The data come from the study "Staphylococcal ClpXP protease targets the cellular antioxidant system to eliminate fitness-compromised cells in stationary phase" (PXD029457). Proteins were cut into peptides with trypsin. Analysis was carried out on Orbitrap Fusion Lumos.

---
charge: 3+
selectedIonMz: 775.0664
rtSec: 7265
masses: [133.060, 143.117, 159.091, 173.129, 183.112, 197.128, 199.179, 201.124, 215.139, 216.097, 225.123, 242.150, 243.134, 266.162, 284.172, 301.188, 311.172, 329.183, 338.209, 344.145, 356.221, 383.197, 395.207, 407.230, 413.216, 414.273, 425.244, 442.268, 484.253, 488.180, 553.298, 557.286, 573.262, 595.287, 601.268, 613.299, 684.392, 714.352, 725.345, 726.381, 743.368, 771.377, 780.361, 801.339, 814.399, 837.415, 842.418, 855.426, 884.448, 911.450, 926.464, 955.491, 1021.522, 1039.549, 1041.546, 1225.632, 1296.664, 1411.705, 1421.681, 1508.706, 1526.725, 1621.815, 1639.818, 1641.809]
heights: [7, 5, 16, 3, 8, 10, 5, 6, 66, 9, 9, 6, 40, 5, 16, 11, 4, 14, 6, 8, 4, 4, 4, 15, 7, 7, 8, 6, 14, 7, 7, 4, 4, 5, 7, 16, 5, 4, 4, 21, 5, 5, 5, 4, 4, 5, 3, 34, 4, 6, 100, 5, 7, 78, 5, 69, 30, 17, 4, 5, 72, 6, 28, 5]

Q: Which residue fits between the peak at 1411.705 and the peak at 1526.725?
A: Peak-to-peak difference 115.020; matches aspartate (D), residue mass 115.027.

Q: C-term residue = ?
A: Lysine, symbol K.

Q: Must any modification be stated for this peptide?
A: No, none.

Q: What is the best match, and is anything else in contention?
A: ELLSAGIIDDAWLAEIEAEHK
Confidence: 99%
Lower-ranked matches: n/a

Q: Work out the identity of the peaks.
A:
* 284.172 = y2+
* 413.216 = y3+
* 484.253 = y4+
* 613.299 = y5+
* 726.381 = y6+
* 855.426 = y7+
* 926.464 = y8+
* 1039.549 = y9+
* 1225.632 = y10+
* 1296.664 = y11+
* 1411.705 = y12+
* 1526.725 = y13+
* 1639.818 = y14+
* 243.134 = b2+
* 356.221 = b3+
* 684.392 = b7+
* 266.162 = y2-H2O+
* 395.207 = y3-H2O+
* 595.287 = y5-H2O+
* 837.415 = y7-H2O+
* 1021.522 = y9-H2O+
* 1508.706 = y13-H2O+
* 1621.815 = y14-H2O+
* 225.123 = b2-H2O+
* 338.209 = b3-H2O+
* 425.244 = b4-H2O+
* 553.298 = b6-H2O+
* 215.139 = a2+
* 173.129 = internal-LS-CO
* 183.112 = internal-LS-H2O
* 201.124 = internal-LS
* 216.097 = internal-SAG
* 242.150 = internal-AGI
* 329.183 = internal-LSAG
* 344.145 = internal-IDD
* 488.180 = internal-DDAW
* 159.091 = imm W

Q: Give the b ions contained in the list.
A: b2, b3 and b7.

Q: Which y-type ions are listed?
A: y2, y3, y4, y5, y6, y7, y8, y9, y10, y11, y12, y13 and y14.

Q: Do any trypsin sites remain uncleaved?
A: Missed sites: 0.